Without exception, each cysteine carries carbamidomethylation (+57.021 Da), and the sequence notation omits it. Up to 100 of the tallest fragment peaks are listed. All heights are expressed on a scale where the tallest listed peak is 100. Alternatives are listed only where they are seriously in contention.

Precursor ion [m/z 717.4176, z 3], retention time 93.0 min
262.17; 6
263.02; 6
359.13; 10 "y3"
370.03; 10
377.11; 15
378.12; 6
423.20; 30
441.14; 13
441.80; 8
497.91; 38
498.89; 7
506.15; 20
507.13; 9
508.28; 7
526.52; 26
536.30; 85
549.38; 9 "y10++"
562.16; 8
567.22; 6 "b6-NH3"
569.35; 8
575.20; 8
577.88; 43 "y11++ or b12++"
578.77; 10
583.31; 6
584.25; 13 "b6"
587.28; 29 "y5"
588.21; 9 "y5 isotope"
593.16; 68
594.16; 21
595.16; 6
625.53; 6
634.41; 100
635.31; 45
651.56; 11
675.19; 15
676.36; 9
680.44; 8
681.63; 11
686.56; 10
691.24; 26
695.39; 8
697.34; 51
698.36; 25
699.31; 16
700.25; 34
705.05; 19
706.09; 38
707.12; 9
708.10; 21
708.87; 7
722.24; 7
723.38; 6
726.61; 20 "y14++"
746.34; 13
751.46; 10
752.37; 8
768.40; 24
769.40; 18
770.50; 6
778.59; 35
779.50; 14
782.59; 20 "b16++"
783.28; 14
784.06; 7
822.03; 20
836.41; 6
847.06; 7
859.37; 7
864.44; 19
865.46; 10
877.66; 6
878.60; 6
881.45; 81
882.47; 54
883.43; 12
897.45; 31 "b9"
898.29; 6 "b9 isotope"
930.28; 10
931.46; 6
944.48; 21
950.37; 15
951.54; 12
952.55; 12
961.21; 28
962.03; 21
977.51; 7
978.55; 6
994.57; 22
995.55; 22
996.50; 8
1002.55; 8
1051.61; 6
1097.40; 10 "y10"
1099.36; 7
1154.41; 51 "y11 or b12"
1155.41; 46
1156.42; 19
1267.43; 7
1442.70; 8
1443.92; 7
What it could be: {"VLSQGVDVVVGTPGRVIDLLN": "probable"}
Modifications: none
Elemental formula: C95H164N26O30
Monoisotopic mass: 2149.2107 Da
Explained intensity: 14%
Bonds covered: 6 of 20
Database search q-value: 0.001
Neutral mass: 2149.231 Da
Termini: one end was not made by the enzyme
Residues whose order the peaks leave open: V1-V6, V10-G11, T12-V16, I17-D18, L19-N21

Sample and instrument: Digest: trypsin. The data were collected using CID fragmentation. Fragment tolerance: 0.5 m/z.